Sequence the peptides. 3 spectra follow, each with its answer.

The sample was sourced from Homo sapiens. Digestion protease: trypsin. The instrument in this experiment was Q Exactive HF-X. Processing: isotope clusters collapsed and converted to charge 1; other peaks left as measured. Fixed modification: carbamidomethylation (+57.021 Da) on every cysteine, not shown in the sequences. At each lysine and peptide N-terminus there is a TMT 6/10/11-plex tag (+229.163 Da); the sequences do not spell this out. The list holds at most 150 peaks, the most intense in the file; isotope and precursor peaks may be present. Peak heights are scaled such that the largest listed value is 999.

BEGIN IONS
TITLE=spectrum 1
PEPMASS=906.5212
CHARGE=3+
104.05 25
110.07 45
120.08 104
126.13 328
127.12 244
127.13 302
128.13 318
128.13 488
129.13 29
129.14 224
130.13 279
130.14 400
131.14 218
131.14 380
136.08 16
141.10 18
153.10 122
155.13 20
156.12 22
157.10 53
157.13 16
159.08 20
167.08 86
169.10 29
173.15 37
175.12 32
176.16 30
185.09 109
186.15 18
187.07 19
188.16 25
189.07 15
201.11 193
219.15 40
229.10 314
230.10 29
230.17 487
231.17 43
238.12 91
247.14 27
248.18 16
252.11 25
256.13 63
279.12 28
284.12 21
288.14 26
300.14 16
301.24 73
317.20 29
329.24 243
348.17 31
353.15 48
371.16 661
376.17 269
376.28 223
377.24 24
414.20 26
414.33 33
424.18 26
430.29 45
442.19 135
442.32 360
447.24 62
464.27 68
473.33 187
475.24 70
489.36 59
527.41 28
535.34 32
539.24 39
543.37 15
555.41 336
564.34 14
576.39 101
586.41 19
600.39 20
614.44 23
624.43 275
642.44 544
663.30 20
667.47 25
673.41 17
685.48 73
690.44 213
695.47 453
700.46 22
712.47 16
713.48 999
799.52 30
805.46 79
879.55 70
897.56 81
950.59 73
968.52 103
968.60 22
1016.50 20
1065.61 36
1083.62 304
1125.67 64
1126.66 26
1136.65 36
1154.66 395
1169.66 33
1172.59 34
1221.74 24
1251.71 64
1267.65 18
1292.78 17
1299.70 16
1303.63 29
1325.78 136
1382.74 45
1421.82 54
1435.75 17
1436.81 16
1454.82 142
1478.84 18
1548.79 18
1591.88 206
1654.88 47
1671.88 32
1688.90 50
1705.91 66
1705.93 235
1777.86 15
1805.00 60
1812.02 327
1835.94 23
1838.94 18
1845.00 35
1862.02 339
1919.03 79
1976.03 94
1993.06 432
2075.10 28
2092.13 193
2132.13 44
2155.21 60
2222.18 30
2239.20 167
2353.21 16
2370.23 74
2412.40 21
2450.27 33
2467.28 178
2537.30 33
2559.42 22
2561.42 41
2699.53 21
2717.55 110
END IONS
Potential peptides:
* FSVPGFKAEGPEVDVNLPK: 90%
Bond coverage: 12 of 18 | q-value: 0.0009
Fragment annotation: immonium F = 120.08; reporter ion = 126.13; reporter ion = 127.12; reporter ion = 127.13; reporter ion = 128.13; reporter ion = 128.13; reporter ion = 129.13; reporter ion = 129.14; reporter ion = 130.13; reporter ion = 130.14; reporter ion = 131.14; reporter ion = 131.14; intact tag = 230.17; intact tag iso1 = 231.17; y1 = 376.28; b1 = 377.24; b2 = 464.27; y2 = 473.33; a3 = 535.34; y3 = 586.41; y4 = 700.46; y5 = 799.52; b7 = 1221.74; b8 = 1292.78; b9 = 1421.82; b10 = 1478.84; b14 = 1919.03; b16 = 2132.13; y16 = 2155.21; precursor = 2717.55

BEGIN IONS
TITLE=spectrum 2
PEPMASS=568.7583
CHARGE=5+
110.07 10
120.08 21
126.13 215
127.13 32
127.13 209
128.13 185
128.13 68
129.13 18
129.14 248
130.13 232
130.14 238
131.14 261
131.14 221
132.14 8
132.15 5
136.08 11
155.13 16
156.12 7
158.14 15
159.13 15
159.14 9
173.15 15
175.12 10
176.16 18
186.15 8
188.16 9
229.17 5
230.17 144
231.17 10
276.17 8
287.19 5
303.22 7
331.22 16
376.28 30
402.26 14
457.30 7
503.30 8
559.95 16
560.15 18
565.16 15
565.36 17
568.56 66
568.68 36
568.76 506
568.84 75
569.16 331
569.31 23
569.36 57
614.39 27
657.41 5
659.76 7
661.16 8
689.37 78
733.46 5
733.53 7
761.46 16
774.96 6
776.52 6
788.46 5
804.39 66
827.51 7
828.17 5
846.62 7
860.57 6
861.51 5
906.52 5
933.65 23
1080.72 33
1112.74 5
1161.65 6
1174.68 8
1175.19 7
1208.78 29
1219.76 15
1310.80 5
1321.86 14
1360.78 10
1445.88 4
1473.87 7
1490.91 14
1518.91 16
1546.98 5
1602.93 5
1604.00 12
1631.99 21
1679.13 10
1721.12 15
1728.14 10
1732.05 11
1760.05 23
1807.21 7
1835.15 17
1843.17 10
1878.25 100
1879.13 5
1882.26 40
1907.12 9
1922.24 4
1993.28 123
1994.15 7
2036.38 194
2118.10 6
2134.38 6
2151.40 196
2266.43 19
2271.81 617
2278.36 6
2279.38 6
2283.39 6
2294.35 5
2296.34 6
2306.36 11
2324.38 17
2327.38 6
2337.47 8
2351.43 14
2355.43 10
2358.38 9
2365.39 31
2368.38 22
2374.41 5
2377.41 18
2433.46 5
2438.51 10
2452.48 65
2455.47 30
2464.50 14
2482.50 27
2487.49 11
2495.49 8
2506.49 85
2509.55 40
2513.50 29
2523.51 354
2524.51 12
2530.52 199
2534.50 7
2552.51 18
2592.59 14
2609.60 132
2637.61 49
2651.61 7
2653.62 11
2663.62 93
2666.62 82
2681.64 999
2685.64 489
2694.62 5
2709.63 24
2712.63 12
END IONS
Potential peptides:
* TATADDKKLQFSLKK: 99%
Bond coverage: 14 of 14 | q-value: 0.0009
Fragment annotation: immonium F = 120.08; reporter ion = 126.13; reporter ion = 127.13; reporter ion = 127.13; reporter ion = 128.13; reporter ion = 128.13; reporter ion = 129.13; reporter ion = 129.14; reporter ion = 130.13; reporter ion = 130.14; reporter ion = 131.14; reporter ion = 131.14; reporter ion iso1 = 132.14; reporter ion iso1 = 132.15; intact tag = 230.17; intact tag iso1 = 231.17; a1 = 303.22; b1 = 331.22; y1 = 376.28; b2 = 402.26; b3 = 503.30; precursor-H2O^5 = 565.16; precursor-NH3^5 = 565.36; precursor^5 = 568.76; b5 = 689.37; y2 = 733.53; b6 = 804.39; y3 = 846.62; y4 = 933.65; y5 = 1080.72; b7 = 1161.65; y6 = 1208.78; y13++ = 1219.76; y7 = 1321.86; a8 = 1490.91; b8 = 1518.91; a9 = 1604.00; b9 = 1631.99; y8 = 1679.13; a10 = 1732.05; b10 = 1760.05; a11 = 1879.13; b11 = 1907.12; b12 = 1994.15; y9 = 2036.38; y10-NH3 = 2134.38; y10 = 2151.40; y11 = 2266.43; y12 = 2337.47; y13 = 2438.51; b14 = 2464.50; y14 = 2509.55

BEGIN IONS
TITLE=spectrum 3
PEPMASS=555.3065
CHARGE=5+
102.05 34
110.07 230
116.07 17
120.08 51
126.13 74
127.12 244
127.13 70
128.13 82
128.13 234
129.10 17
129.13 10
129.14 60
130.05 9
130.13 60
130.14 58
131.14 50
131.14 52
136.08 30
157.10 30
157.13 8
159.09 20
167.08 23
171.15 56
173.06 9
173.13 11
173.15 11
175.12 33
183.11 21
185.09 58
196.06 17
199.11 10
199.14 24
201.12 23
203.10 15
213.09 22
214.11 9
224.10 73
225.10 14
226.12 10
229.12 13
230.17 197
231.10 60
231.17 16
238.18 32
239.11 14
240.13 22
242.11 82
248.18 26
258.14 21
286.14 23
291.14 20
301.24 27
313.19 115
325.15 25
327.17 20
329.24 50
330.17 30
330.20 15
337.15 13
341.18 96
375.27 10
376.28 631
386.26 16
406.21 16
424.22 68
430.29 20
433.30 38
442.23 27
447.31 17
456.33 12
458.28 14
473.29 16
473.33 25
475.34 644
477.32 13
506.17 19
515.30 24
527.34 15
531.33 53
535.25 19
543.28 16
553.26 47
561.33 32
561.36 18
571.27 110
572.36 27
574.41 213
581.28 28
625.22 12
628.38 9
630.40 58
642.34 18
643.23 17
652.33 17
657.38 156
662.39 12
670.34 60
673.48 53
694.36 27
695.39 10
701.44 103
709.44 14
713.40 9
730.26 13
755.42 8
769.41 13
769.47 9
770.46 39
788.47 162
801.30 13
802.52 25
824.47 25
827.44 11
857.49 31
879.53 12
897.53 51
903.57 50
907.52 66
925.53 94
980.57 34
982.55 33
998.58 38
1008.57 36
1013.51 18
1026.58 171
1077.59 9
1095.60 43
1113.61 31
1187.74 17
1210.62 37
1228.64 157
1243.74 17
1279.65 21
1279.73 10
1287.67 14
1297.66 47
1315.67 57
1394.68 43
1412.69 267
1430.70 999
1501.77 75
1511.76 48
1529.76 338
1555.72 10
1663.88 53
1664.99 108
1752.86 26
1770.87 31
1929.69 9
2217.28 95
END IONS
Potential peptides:
* VTTVASHTSDSDVPSGVTEVVVK: 99%
Bond coverage: 20 of 22 | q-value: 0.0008
Fragment annotation: immonium E = 102.05; immonium H = 110.07; reporter ion = 126.13; reporter ion = 127.12; reporter ion = 127.13; reporter ion = 128.13; reporter ion = 128.13; internal GV-CO = 129.10; reporter ion = 129.13; reporter ion = 129.14; reporter ion = 130.13; reporter ion = 130.14; reporter ion = 131.14; reporter ion = 131.14; internal GV = 157.10; internal PS-H2O = 167.08; internal VV-CO = 171.15; internal TV-CO = 173.13; internal TV-H2O = 183.11; internal PS = 185.09; internal VV = 199.14; internal TV = 201.12; internal TT = 203.10; internal TE-H2O = 213.09; internal PSG-H2O = 224.10; internal SH = 225.10; internal EV = 229.12; intact tag = 230.17; internal TE = 231.10; intact tag iso1 = 231.17; y2++ = 238.18; internal HT = 239.11; internal VAS-H2O = 240.13; internal PSG = 242.11; internal VAS = 258.14; a1 = 301.24; b1 = 329.24; internal VTE = 330.17; internal VPSG = 341.18; y1 = 376.28; b2 = 430.29; internal PSGVT = 442.23; y2 = 475.34; b3 = 531.33; internal PSGVTE = 571.27; y3 = 574.41; b4 = 630.40; y4 = 673.48; b5 = 701.44; b6-H2O = 770.46; b6 = 788.47; y5 = 802.52; a7 = 897.53; y6 = 903.57; b7-H2O = 907.52; b7 = 925.53; a8 = 998.58; b8-H2O = 1008.57; b8 = 1026.58; b9-H2O = 1095.60; b9 = 1113.61; b10-H2O = 1210.62; b10 = 1228.64; y10 = 1243.74; a11 = 1287.67; b11-H2O = 1297.66; b11 = 1315.67; b12-H2O = 1412.69; b12 = 1430.70; a13 = 1501.77; b13-H2O = 1511.76; b13 = 1529.76; b16-H2O = 1752.86; b16 = 1770.87